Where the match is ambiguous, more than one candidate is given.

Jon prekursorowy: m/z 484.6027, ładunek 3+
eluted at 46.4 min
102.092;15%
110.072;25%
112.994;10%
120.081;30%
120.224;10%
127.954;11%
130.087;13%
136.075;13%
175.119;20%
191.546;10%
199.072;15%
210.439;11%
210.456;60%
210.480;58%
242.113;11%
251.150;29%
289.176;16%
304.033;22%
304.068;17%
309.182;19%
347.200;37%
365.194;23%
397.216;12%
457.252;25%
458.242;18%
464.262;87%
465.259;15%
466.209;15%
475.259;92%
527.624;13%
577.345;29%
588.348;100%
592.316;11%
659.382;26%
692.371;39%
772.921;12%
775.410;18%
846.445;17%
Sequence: HLNVLDTAIQTAR 0.99
Mods: none | Elemental formula: C62H106N20O20 | Theoretical neutral mass: 1450.7892 Da | Mass error: -2.0 ppm | Matched intensity: 59% | Backbone bonds with an ion: 10 of 12 | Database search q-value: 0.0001 | Precursor neutral mass: 1450.786 Da | Residues the ladder does not order: H1-L2, T11-A12
Annotation:
588.348,y5
475.259,y4
464.262,b4
692.371,b6
347.200,y3
577.345,b5
251.150,b2
659.382,y6
110.072,imm H
457.252,y4-H2O
365.194,b3
175.119,y1
775.410,b7-H2O
846.445,b8-H2O
289.176,b5++
397.216,b7++

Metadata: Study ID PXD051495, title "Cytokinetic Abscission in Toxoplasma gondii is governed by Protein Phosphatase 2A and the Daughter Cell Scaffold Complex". The sample material stems from Toxoplasma gondii. Peptides were generated by digestion with trypsin. The mass spectrometer was Q Exactive HF.